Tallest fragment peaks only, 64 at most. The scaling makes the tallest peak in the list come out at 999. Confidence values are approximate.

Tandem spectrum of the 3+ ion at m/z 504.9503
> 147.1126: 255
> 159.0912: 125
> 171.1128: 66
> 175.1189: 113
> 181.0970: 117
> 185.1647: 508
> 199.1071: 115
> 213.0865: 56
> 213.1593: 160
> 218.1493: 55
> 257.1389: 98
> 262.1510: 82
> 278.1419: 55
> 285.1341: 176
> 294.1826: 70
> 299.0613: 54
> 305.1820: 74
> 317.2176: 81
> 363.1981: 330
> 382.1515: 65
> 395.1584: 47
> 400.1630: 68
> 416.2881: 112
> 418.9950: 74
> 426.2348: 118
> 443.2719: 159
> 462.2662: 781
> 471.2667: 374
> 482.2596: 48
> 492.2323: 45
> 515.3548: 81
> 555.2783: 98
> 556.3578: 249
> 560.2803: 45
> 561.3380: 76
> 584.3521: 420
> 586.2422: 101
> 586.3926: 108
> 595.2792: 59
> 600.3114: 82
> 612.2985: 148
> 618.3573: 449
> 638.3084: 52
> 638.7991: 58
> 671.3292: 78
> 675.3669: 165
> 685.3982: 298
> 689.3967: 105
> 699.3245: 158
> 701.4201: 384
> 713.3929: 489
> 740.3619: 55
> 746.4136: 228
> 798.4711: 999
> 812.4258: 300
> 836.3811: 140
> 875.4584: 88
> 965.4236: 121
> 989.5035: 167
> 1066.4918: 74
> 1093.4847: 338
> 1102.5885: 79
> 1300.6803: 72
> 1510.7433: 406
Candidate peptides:
  IVPTINEGAGVVTSR (99%)
Modifications: none
Theoretical neutral mass: 1511.8308 Da
Precursor error: -1.1 ppm
Bond coverage: 12 of 14
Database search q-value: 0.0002
Source protein: Acetyl-CoA hydrolase (acer-1, Q18599)
Protein positions: 403-417
Organism: Caenorhabditis elegans
Neutral mass: 1511.829 Da
Residues the ladder does not order: I1-V2, P3-T4
Annotated peaks:
> 147.1126: 255 [?]
> 159.0912: 125 [?]
> 171.1128: 66 [?]
> 175.1189: 113 [y1]
> 181.0970: 117 [?]
> 185.1647: 508 [a2]
> 199.1071: 115 [?]
> 213.0865: 56 [?]
> 213.1593: 160 [b2]
> 218.1493: 55 [?]
> 257.1389: 98 [?]
> 262.1510: 82 [y2]
> 278.1419: 55 [?]
> 285.1341: 176 [?]
> 294.1826: 70 [?]
> 299.0613: 54 [?]
> 305.1820: 74 [?]
> 317.2176: 81 [?]
> 363.1981: 330 [y3]
> 382.1515: 65 [?]
> 395.1584: 47 [?]
> 400.1630: 68 [?]
> 416.2881: 112 [?]
> 418.9950: 74 [?]
> 426.2348: 118 [int. PTIN]
> 443.2719: 159 [?]
> 462.2662: 781 [y4]
> 471.2667: 374 [?]
> 482.2596: 48 [?]
> 492.2323: 45 [?]
> 515.3548: 81 [?]
> 555.2783: 98 [int. PTINE]
> 556.3578: 249 [?]
> 560.2803: 45 [?]
> 561.3380: 76 [y5]
> 584.3521: 420 [?]
> 586.2422: 101 [?]
> 586.3926: 108 [?]
> 595.2792: 59 [?]
> 600.3114: 82 [?]
> 612.2985: 148 [int. PTINEG]
> 618.3573: 449 [y6]
> 638.3084: 52 [?]
> 638.7991: 58 [?]
> 671.3292: 78 [?]
> 675.3669: 165 [?]
> 685.3982: 298 [?]
> 689.3967: 105 [y7]
> 699.3245: 158 [?]
> 701.4201: 384 [?]
> 713.3929: 489 [?]
> 740.3619: 55 [?]
> 746.4136: 228 [y8]
> 798.4711: 999 [?]
> 812.4258: 300 [?]
> 836.3811: 140 [?]
> 875.4584: 88 [y9]
> 965.4236: 121 [?]
> 989.5035: 167 [y10]
> 1066.4918: 74 [?]
> 1093.4847: 338 [?]
> 1102.5885: 79 [y11]
> 1300.6803: 72 [y13]
> 1510.7433: 406 [?]

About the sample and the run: The biological source of the sample is Caenorhabditis elegans. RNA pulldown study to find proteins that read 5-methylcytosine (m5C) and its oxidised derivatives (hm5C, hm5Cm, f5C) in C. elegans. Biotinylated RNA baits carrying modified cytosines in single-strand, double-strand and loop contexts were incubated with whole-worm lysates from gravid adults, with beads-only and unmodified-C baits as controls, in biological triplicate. Recorded for this sample: material: whole worm lysate, RNA bait pulldown; time: gravid adult; medium: NGM plates with E. coli HB101. Proteolysis: trypsin. Note that the instrument was Q Exactive. Fragments with a clear isotope pattern were recalculated as singly charged ions.